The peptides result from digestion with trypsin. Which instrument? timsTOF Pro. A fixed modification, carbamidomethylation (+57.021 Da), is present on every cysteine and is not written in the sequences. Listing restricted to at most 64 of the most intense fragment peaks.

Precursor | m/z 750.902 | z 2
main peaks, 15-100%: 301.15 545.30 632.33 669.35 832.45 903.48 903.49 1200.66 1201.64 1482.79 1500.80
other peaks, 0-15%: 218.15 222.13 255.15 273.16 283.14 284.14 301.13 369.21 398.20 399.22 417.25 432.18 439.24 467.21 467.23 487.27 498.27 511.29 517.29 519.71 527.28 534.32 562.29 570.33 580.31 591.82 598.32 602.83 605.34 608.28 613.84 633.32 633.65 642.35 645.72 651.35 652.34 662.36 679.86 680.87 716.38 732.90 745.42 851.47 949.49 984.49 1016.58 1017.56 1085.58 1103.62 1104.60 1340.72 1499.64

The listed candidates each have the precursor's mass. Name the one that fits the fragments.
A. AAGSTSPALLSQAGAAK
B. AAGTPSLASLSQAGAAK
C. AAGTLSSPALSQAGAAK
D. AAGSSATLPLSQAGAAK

Chosen: B (AAGTPSLASLSQAGAAK). Ion matches (b and y): 7 for A, 16 for B, 9 for C and 7 for D.

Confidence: 0.99
Labelled peaks: {"218.15": "y2", "283.14": "b4-H2O", "301.15": "b4", "369.21": "internal-PSLA", "398.20": "b5", "417.25": "y5", "467.23": "b6-H2O", "545.30": "y6", "580.31": "b7-H2O", "591.82": "y13-H2O++", "598.32": "b7", "632.33": "y7", "642.35": "y14-H2O++", "651.35": "y14++", "669.35": "b8", "679.86": "y15++", "745.42": "y8", "832.45": "y9", "851.47": "b10-H2O", "903.49": "y10", "1016.58": "y11", "1085.58": "y12-H2O", "1103.62": "y12", "1200.66": "y13", "1340.72": "y15-H2O", "1500.80": "parent"}